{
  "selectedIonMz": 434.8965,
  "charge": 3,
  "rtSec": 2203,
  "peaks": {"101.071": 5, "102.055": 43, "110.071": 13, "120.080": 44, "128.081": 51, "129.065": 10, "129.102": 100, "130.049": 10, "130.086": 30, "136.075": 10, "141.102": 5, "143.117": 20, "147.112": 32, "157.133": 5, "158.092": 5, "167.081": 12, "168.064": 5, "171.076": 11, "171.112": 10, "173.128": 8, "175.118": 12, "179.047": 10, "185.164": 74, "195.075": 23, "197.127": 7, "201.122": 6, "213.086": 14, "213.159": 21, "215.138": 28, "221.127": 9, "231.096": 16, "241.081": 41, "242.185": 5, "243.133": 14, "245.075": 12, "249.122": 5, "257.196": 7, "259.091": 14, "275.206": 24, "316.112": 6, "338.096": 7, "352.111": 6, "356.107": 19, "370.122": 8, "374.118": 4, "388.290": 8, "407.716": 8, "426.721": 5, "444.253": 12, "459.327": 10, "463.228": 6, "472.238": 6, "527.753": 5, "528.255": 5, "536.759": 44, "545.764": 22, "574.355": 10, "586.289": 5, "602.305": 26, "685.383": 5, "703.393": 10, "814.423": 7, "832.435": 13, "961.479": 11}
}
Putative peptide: VLEEEEDAIKK, 99%
PTMs: none
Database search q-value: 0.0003
From protein: T-complex protein 1 subunit gamma (bma-cct-3, A0A0K0IYP4)
Residues: 271-281
Species: Brugia malayi
Neutral mass: 1301.668 Da
Annotation:
mz,ion
147.112,y1
275.206,y2
388.290,y3
459.327,y4
574.355,y5
703.393,y6
832.435,y7
961.479,y8
545.764,y9++
602.305,y10++
213.159,b2
129.102,y1-H2O
130.086,y1-NH3
257.196,y2-H2O
685.383,y6-H2O
814.423,y7-H2O
407.716,y7-H2O++
472.238,y8-H2O++
536.759,y9-H2O++
185.164,a2
316.112,int EDA
356.107,int EED-H2O
374.118,int EED
102.055,imm. E

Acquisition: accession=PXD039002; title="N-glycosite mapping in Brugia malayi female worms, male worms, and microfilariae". Sample from Brugia malayi. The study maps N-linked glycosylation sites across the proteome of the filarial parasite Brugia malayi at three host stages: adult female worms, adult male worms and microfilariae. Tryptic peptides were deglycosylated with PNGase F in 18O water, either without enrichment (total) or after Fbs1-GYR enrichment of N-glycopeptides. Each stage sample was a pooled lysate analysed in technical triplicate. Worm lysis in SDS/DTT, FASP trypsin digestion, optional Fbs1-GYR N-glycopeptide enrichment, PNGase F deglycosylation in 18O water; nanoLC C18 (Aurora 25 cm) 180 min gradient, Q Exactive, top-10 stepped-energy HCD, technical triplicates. The protein sample was treated with trypsin for digestion. Precursors were fragmented using HCD; instrument: Q Exactive.